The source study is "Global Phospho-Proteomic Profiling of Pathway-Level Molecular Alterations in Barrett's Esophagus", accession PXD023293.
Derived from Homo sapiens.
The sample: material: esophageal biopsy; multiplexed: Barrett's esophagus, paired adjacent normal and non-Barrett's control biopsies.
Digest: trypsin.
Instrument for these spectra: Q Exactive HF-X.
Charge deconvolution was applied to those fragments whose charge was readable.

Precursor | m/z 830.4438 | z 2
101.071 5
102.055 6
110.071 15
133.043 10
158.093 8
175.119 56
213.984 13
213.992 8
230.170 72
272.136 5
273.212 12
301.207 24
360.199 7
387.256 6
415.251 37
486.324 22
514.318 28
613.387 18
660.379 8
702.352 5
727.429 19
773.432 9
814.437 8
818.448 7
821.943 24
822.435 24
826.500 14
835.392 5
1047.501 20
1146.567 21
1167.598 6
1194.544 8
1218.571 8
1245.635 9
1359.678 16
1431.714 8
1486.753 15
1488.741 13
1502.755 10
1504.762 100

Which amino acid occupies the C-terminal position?
R = arginine.

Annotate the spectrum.
101.07 immonium Q
133.04 immonium C(cam)
158.09 y1-NH3
175.12 y1
230.17 intact tag
273.21 a1
301.21 b1
387.26 a2
415.25 b2
486.32 a3
514.32 b3
613.39 b4
727.43 b5
826.50 b6
1047.50 y9
1146.57 y10
1245.64 y11
1359.68 y12

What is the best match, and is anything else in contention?
(+229.16)-ANVVNVC(+57.02)GNQSIR
Posterior probability: 99%

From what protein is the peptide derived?
Eosinophil cationic protein (RNASE3, P12724), residues 76 to 88.